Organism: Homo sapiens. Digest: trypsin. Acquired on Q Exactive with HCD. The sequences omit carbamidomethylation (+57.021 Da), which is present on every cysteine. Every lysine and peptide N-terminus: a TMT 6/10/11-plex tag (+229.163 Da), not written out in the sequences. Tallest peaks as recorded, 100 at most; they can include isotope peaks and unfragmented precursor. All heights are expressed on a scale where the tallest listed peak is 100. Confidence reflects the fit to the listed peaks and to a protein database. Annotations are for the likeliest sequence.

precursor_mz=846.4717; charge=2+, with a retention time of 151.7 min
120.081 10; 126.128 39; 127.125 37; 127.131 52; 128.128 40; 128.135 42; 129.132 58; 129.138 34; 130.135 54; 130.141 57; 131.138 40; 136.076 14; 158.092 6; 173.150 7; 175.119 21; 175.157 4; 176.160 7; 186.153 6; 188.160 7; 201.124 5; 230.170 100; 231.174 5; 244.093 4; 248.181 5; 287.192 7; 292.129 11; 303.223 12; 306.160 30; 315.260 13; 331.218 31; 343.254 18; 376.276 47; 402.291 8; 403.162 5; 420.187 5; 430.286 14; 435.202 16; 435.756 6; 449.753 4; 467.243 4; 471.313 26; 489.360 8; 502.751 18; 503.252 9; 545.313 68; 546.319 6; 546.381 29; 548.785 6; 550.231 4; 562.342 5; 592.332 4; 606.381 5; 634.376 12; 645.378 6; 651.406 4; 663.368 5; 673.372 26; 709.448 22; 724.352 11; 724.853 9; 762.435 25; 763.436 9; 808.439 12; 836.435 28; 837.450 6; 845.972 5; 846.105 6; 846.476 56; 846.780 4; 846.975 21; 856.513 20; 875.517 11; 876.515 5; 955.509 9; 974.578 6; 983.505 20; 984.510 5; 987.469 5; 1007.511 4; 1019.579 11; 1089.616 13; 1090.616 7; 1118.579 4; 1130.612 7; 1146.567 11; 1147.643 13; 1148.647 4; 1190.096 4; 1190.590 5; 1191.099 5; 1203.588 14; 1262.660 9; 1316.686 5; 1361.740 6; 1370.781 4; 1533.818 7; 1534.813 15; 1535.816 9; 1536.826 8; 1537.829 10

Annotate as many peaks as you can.
376.276: y1
489.360: y2
546.381: y3
709.448: y4
856.513: y5
1019.579: y6
1147.643: y7
1262.660: y8
1361.740: y9
331.218: b1
430.286: b2
545.313: b3
673.372: b4
836.435: b5
983.505: b6
1146.567: b7
1203.588: b8
1130.612: y7-NH3
303.223: a1
402.291: a2
645.378: a4
808.439: a5
955.509: a6
1118.579: a7
846.476: prec 2+
244.093: int(DQ)
292.129: int(QY)
120.081: imm F
136.076: imm Y
230.170: intact tag
126.128: reporter
127.125: reporter
127.131: reporter
128.128: reporter
128.135: reporter
129.132: reporter
129.138: reporter
130.135: reporter
130.141: reporter
131.138: reporter
231.174: intact tag 13C
546.319: b3 13C
846.975: prec 2+ 13C
984.510: b6 13C
1148.647: y7 13C

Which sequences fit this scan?
TVDQYFYGIK
Conf.: near certain, 99%
Alternatives: none close